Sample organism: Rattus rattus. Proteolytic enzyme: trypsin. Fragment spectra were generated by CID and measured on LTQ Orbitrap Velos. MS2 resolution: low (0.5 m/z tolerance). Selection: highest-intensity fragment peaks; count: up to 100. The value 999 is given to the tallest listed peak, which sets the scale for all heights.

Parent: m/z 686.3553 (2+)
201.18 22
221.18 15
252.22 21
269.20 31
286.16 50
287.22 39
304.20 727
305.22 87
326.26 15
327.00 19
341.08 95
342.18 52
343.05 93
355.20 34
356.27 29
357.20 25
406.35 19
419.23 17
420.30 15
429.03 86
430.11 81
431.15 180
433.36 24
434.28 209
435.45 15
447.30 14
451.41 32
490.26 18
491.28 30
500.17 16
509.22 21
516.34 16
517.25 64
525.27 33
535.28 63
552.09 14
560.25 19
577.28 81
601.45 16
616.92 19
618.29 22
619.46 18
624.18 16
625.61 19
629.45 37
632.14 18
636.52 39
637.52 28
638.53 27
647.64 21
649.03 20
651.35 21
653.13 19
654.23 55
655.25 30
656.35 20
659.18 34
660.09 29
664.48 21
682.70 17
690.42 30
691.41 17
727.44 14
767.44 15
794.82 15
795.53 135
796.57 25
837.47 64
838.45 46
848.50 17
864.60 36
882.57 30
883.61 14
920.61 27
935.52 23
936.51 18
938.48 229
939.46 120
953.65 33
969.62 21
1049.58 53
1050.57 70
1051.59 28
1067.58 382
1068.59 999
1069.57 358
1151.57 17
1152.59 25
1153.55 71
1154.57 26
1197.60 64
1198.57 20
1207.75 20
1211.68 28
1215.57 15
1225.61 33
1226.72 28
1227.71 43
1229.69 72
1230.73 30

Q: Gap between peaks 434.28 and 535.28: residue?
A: The gap is 101.00, which matches threonine (T), residue mass 101.05.

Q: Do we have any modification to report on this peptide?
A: Yes. What should be reported: an iTRAQ 8-plex tag on the N-terminus.

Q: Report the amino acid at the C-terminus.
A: R, that is, arginine.

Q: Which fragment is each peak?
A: 304.20 -> y2; 577.28 -> y5; 690.42 -> y6; 837.47 -> y7; 938.48 -> y8; 434.28 -> b1; 535.28 -> b2; 795.53 -> b4; 882.57 -> b5; 953.65 -> b6; 1068.59 -> b7; 1197.60 -> b8; 286.16 -> y2-H2O; 517.25 -> b2-H2O; 664.48 -> b3-H2O; 864.60 -> b5-H2O; 935.52 -> b6-H2O; 1050.57 -> b7-H2O; 435.45 -> b1 13C; 691.41 -> y6 13C; 796.57 -> b4 13C; 883.61 -> b5 13C; 939.46 -> y8 13C; 1051.59 -> b7-H2O 13C; 1069.57 -> b7 13C; 1198.57 -> b8 13C

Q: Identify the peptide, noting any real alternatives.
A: {"[iTRAQ8plex]-ETFLSADER": 0.99}

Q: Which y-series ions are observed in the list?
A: y2, y5, y6, y7 and y8.

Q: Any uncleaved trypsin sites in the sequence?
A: Count: 0.

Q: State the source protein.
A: Phosphoinositide 3-kinase regulatory subunit 4 (Pik3r4, P0C0R5, Rattus norvegicus), residues 334 to 342.